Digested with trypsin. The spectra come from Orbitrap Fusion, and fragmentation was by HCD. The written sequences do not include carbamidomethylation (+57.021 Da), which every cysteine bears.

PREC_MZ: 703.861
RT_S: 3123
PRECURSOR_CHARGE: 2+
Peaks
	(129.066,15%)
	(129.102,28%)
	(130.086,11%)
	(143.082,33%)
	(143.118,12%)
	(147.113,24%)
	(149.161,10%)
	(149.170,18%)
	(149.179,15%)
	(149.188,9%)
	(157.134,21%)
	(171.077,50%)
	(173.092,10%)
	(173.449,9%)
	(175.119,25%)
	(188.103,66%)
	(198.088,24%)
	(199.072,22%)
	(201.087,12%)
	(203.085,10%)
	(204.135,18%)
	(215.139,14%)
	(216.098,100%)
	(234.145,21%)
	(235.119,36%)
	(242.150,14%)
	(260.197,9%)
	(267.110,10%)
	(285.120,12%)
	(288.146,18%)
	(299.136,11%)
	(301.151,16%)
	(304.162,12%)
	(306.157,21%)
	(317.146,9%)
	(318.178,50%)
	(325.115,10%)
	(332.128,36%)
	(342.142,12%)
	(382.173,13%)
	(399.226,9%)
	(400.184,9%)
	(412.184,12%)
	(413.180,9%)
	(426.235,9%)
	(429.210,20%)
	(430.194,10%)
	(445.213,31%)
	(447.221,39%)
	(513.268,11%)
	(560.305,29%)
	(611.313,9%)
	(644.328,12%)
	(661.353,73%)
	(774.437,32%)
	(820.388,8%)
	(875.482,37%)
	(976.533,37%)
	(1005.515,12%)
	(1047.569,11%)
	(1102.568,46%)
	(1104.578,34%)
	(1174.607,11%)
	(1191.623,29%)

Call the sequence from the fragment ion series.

Precursor (2+) at m/z 703.861: neutral mass 1405.707 Da.

The y ions, taken from the C-terminus, build up from water plus a proton (19.018):
y1 147.113: +128.095 = K
y2 204.135: +57.022 = G
y3 318.178: +114.043 = N
y4 447.221: +129.043 = E
y5 560.305: +113.084 = L/I
y6 661.353: +101.048 = T
y7 774.437: +113.084 = L/I
y8 875.482: +101.045 = T
y9 976.533: +101.051 = T
y10 1047.569: +71.036 = A
y12 1191.623: +144.054 = a gap that fits G + S (order open)
MH+ exceeds the last y ion by 215.09, corresponding to a gap that fits N + T, or Q + S (order open)

Combined: <gap 215.09><gap 144.054>ATTLTLENGK. These steps give only the mass of each gap. Read L as L or I.

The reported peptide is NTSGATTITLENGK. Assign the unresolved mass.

- NT: calculated 215.091, observed 215.09
- SG: calculated 144.053, observed 144.054
The peptide's calculated mass is 1405.705 Da.

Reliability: 0.99
Peak assignments: internal-GA 129.066; y1-H2O 129.102; y1-NH3 130.086; y1 147.113; internal-AT 173.092; a2 188.103; b2-H2O 198.088; b2-NH3 199.072; y2 204.135; internal-TI 215.139; b2 216.098; b3-H2O 285.120; y3-NH3 301.151; internal-TSGA 317.146; y3 318.178; b4-H2O 342.142; b5-H2O 413.180; y4-H2O 429.210; y4-NH3 430.194; y4 447.221; y5 560.305; y6-NH3 644.328; y6 661.353; y7 774.437; y8 875.482; y9 976.533; y10 1047.569; y12-NH3 1174.607; y12 1191.623